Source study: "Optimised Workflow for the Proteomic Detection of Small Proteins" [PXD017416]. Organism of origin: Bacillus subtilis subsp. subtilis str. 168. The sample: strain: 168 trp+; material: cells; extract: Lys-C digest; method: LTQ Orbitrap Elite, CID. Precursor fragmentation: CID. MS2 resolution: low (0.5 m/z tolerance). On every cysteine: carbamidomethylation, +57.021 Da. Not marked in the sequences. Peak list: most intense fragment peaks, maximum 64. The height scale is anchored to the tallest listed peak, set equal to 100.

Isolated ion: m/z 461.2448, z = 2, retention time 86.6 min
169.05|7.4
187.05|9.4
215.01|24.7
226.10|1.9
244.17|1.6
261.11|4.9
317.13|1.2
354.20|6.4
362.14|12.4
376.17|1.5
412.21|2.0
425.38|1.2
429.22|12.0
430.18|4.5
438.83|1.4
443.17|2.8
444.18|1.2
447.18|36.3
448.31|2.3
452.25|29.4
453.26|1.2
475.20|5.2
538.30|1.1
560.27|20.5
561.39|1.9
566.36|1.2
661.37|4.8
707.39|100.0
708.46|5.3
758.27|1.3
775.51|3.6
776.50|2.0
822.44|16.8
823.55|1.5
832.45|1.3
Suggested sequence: VDFLWNK
Posterior probability: 99%
PTMs: none
Calculated mass: 920.4756 Da
Error: -0.6 ppm
Matched intensity: 90%
Bond coverage: 6 of 6
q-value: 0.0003
Protein: Thioredoxin reductase (trxB, P80880)
Protein positions: 196-202
Organism: Bacillus subtilis
Observed mass: 920.475 Da
Order not shown by the fragments: none
Ion assignments: 707.39 y5 | 447.18 y3 | 452.25 precursor-18(2+) | 215.01 b2 | 560.27 y4 | 822.44 y6 | 362.14 b3 | 429.22 y3-18 | 187.05 a2 | 354.20 y5(2+) | 708.46 y5 M+1 | 475.20 b4 | 261.11 y2 | 661.37 b5 | 775.51 b6 | 448.31 y3 M+1 | 776.50 b6 M+1 | 561.39 y4 M+1 | 823.55 y6 M+1